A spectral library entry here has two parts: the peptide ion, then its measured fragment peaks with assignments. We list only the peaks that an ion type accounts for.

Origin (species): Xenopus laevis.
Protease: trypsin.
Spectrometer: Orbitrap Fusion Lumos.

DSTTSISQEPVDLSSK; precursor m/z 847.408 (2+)
129.102	67	y1-H2O
130.086	86	y1-NH3
147.112	100	y1
175.071	62	a2
201.123	98	internal-SI
203.066	141	b2
216.097	85	internal-SQ
234.145	209	y2
240.096	103	internal-QE-H2O
258.108	87	internal-QE
286.103	640	b3-H2O
304.114	105	b3
312.156	224	internal-PVD
321.177	548	y3
345.141	126	internal-SQE
387.152	499	b4-H2O
425.243	90	internal-PVDL
434.261	473	y4
474.183	441	b5-H2O
492.197	60	b5
512.273	81	internal-PVDLS
549.288	396	y5
587.264	110	b6-H2O
745.408	953	y7
856.436	146	y8-H2O
874.450	293	y8
985.480	110	y9-NH3
1002.514	126	y9
1089.540	999	y10
1202.625	234	y11
1289.655	143	y12
P(correct): 99%